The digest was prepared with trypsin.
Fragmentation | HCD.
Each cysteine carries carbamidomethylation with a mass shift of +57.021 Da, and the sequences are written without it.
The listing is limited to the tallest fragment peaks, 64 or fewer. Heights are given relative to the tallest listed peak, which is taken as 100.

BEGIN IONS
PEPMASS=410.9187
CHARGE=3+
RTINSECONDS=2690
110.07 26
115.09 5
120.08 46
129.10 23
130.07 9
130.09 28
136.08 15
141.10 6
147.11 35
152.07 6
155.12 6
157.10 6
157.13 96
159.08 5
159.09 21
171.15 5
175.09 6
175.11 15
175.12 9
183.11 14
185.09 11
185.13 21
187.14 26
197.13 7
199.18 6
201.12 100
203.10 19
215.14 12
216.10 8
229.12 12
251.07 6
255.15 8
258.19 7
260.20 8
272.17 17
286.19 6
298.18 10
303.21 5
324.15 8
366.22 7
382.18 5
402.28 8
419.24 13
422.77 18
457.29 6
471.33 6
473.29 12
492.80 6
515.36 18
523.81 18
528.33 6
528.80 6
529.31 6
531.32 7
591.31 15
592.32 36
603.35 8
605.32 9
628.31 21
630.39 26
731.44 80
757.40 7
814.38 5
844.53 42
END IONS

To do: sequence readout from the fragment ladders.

Precursor m/z 410.9187 at 3+ works out to 1229.734 Da neutral mass.

y ladder as read from the C-terminus, with water plus a proton (19.018) as the base:
y1 147.11: +128.09 = K
y2 303.21: +156.10 = R
y3 402.28: +99.07 = V
y4 515.36: +113.08 = L/I
y5 630.39: +115.03 = D
y6 731.44: +101.05 = T
y7 844.53: +113.09 = L/I
Last y -> MH+ (whole peptide): 386.21 = an unassigned stretch

The steps fix [gap 386.21]LTDLVRK, where a mass stands for residues that they leave open. Any L could be I.

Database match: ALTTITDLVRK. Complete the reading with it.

ALTT accounts for the 386.21 gap (calc. 386.217).
Whole peptide: calculated 1229.734 Da, measured 1229.734.

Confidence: confident
What each peak is: 157.13: a2 | 731.44: y6 | 844.53: y7 | 147.11: y1 | 130.09: y1-NH3 | 630.39: y5 | 129.10: y1-H2O | 185.13: b2 | 422.77: y7^2 | 515.36: y4 | 523.81: y9^2 | 473.29: y8^2 | 402.28: y3 | 258.19: y4^2 | 366.22: y6^2 | 286.19: y2-NH3 | 303.21: y2
Likely also present: ERNLDWFPR (3+, m/z 411.54): 272.17: y2 | 419.24: y3 | 605.32: y4 | 628.31: b5 | 814.38: b6